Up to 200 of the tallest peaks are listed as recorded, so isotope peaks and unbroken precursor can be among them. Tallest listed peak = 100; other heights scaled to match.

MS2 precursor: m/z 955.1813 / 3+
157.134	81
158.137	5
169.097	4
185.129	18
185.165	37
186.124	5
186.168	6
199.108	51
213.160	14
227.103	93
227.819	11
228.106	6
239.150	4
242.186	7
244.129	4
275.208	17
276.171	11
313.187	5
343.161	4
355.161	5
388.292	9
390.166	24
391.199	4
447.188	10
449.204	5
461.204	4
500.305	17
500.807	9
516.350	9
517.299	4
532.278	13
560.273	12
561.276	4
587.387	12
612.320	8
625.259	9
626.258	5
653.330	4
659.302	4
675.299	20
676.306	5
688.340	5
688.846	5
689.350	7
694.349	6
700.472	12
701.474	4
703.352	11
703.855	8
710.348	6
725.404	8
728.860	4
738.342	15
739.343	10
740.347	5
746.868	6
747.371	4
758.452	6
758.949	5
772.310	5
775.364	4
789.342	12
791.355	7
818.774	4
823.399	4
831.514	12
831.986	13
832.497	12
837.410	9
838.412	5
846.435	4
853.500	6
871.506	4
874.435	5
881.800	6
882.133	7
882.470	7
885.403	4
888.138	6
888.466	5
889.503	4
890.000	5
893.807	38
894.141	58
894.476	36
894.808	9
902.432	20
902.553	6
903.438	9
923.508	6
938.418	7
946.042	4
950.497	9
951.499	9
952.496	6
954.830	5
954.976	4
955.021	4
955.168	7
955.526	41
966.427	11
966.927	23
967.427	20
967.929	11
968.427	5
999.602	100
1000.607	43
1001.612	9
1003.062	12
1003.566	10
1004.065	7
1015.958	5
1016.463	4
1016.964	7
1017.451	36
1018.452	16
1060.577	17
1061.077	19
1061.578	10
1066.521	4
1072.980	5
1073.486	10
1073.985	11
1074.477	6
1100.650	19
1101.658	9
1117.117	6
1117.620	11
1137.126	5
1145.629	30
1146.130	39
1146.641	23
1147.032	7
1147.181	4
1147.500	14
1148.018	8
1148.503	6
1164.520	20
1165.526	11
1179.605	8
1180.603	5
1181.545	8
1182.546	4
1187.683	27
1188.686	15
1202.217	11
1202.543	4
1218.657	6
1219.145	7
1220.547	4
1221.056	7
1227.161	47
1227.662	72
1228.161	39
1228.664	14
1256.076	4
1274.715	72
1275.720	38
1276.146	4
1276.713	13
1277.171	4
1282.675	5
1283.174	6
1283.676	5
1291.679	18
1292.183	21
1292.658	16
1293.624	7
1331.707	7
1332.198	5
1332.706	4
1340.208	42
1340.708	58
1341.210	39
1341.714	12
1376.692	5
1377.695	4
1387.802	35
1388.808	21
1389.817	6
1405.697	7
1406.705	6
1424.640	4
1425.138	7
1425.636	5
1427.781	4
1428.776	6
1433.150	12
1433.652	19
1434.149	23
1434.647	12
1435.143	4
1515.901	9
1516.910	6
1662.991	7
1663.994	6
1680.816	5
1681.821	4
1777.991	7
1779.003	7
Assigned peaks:
| m/z | ion |
|---|---|
| 275.208 | y2 +KK |
| 388.292 | y3 +L |
| 516.350 | y4 +Q |
| 587.387 | y5 +A |
| 700.472 | y6 +L |
| 831.514 | y7 +M |
| 902.553 | y8 +A |
| 999.602 | y9 +P |
| 500.305 | y9²⁺ |
| 1100.650 | y10 +T |
| 1187.683 | y11 +S |
| 1274.715 | y12 +S |
| 1387.802 | y13 +I |
| 1515.901 | y14 +K |
| 758.452 | y14²⁺ |
| 831.986 | y15²⁺ +F |
| 1777.991 | y16 +D |
| 889.503 | y16²⁺ |
| 946.042 | y17²⁺ +I |
| 1003.062 | y18²⁺ +N |
| 1060.577 | y19²⁺ +D |
| 1117.117 | y20²⁺ +L |
| 1145.629 | y21²⁺ +G |
| 1227.161 | y22²⁺ +Y |
| 1291.679 | y23²⁺ +E |
| 1340.208 | y24²⁺ +P |
| 893.807 | y24³⁺ |
| 185.129 | b2 +AI |
| 1218.657 | y22-NH3²⁺ |
| 1282.675 | y23-H2O²⁺ |
| 157.134 | a2 |
| 169.097 | int PA |
| 199.108 | int TP |
| 227.103 | int PE |
| 242.186 | int KI |
| 276.171 | int FK |
| 313.187 | int LAQ |
| 343.161 | int LDN |
| 390.166 | int PEY |
| 391.199 | int DFK |
| 447.188 | int PEYG |
| 449.204 | int YGLD |
| 560.273 | int PEYGL |
| 612.320 | int PAMLAQ |
| 675.299 | int PEYGLD |
| 158.137 | a2 iso1 |
| 228.106 | int PE iso1 |
| 500.807 | y9²⁺ iso1 |
| 561.276 | int PEYGL iso1 |
| 676.306 | int PEYGLD iso1 |
| 701.474 | y6 iso1 |
| 758.949 | y14²⁺ iso1 |
| 890.000 | y16²⁺ iso1 |
| 894.141 | y24³⁺ iso1 |
| 894.476 | y24³⁺ iso2 |
| 894.808 | y24³⁺ iso3 |
| 1000.607 | y9 iso1 |
| 1001.612 | y9 iso2 |
| 1003.566 | y18²⁺ iso1 |
| 1004.065 | y18²⁺ iso2 |
| 1061.077 | y19²⁺ iso1 |
| 1061.578 | y19²⁺ iso2 |
| 1101.658 | y10 iso1 |
| 1117.620 | y20²⁺ iso1 |
| 1146.130 | y21²⁺ iso1 |
| 1146.641 | y21²⁺ iso2 |
| 1188.686 | y11 iso1 |
| 1227.662 | y22²⁺ iso1 |
| 1228.161 | y22²⁺ iso2 |
| 1228.664 | y22²⁺ iso3 |
| 1275.720 | y12 iso1 |
| 1283.174 | y23-H2O²⁺ iso1 |
| 1283.676 | y23-H2O²⁺ iso2 |
| 1292.183 | y23²⁺ iso1 |
| 1340.708 | y24²⁺ iso1 |
| 1341.210 | y24²⁺ iso2 |
| 1341.714 | y24²⁺ iso3 |
| 1388.808 | y13 iso1 |
| 1389.817 | y13 iso2 |
| 1516.910 | y14 iso1 |
| 1779.003 | y16 iso1 |
Peptide candidates:
#1 AIPEYGLDNIDFKISSTPAMLAQLKK (99%)
Modifications: none
Mass error: +0.7 ppm
Bond coverage: 23 of 25
Neutral mass: 2862.522 Da
Stretches of unproven order: A1-I2

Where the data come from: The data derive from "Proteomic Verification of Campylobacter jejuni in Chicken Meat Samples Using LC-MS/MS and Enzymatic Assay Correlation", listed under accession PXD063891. Conditions of this sample: material: bacterial colonies isolated from retail chicken meat; medium: selective agar, microaerobic, 37 °C; extract: whole-cell lysate, in-gel trypsin digest. The proteins underwent trypsin digestion. Instrument of acquisition: Orbitrap Exploris 240.